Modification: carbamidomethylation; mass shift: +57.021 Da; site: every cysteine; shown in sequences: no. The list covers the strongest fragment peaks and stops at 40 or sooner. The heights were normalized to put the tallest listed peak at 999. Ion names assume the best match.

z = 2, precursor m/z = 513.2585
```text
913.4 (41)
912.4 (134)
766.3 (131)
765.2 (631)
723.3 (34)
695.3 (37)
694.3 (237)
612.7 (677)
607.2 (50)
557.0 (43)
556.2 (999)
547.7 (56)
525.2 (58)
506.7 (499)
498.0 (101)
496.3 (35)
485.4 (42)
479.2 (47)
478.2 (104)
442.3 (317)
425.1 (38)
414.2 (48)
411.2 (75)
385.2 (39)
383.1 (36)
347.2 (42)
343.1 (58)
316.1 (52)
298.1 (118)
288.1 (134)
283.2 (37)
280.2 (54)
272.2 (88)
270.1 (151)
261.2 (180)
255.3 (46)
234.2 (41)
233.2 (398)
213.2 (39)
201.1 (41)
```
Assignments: 347.2 y3, 478.2 y4, 607.2 y5, 694.3 y6, 765.2 y7, 383.1 y7++, 912.4 y8, 261.2 b2, 233.2 a2, 695.3 y6 13C, 766.3 y7 13C, 913.4 y8 13C
Shortlist:
* LFASEMATR	0.99
Precursor mass error: +1.2 ppm
Taxon: Bacillus subtilis

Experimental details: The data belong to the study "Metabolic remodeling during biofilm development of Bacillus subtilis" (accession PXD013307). The sample was sourced from Bacillus subtilis subsp. subtilis NCIB 3610 = ATCC 6051 = DSM 10. Sample details: strain: NCIB 3610; material: pellicle biofilm cells; time: 28 h. Proteins were cut into peptides with trypsin. Fragmented using HCD. Expect fragment mass errors of up to 0.5 m/z.